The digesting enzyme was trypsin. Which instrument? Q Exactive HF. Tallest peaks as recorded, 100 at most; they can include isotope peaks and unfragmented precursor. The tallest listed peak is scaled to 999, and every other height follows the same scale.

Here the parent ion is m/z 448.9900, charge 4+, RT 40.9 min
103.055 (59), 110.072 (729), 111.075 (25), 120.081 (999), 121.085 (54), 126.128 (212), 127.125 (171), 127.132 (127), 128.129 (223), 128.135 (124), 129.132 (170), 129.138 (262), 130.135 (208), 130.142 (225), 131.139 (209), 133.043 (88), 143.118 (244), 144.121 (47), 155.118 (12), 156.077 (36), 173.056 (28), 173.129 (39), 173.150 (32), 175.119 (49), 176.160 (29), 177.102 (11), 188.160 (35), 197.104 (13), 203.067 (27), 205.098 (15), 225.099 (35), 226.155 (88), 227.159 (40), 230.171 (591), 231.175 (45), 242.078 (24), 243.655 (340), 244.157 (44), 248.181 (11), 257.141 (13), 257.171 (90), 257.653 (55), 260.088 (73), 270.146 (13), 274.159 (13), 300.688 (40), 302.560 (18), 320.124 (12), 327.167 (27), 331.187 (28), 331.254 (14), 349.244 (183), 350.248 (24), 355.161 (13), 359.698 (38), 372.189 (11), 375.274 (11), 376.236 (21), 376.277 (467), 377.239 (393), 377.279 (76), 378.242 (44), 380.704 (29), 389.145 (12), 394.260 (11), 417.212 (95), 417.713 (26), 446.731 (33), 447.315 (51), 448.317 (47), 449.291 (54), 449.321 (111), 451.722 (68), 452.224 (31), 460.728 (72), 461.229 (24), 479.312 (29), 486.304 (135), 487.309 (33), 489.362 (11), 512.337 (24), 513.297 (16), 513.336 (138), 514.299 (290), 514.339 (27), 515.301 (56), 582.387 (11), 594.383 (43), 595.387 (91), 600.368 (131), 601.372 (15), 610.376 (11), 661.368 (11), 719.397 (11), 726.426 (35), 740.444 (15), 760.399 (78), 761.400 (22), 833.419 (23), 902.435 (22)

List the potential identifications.
(+229.16)-FHFGDSLC(+57.02)SHK(+229.16) (highly likely, 90%)

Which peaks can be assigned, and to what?
immonium F at 120.08, immonium H at 110.07, tag ion at 230.17, y1 at 376.28, b1 at 377.24, b2 at 514.30, reporter at 129.14, reporter at 130.14, reporter at 128.13, reporter at 126.13, reporter at 131.14, reporter at 130.14, a1 at 349.24, reporter at 127.13, reporter at 129.13, y2 at 513.34, a2 at 486.30, y3 at 600.37, reporter at 127.13, reporter at 128.14, b5²⁺ at 417.21, y2²⁺ at 257.17, immonium C(cam) at 133.04, y4 at 760.40, y1 13C at 377.28, internal-GDS at 260.09, b6²⁺ at 460.73, b6-H2O²⁺ at 451.72, b2 13C at 515.30, b2²⁺ at 257.65, immonium F 13C at 121.09, tag ion 13C at 231.18, b1 13C at 378.24, y3²⁺ at 300.69, b4²⁺ at 359.70, internal-SH at 225.10, a2 13C at 487.31, b6-H2O²⁺ 13C at 452.22, y4²⁺ at 380.70, b3²⁺ at 331.19, internal-GD at 173.06, internal-DS at 203.07, y2 13C at 514.34, b5²⁺ 13C at 417.71, immonium H 13C at 111.08, internal-GDS-H2O at 242.08, a1 13C at 350.25, b6²⁺ 13C at 461.23, b5 at 833.42, y4 13C at 761.40, b6-H2O at 902.44, y3 13C at 601.37, internal-FG at 205.10, internal-SH-CO at 197.10, internal-FGD at 320.12, y4-NH3²⁺ at 372.19, b3 at 661.37, internal-FG-CO at 177.10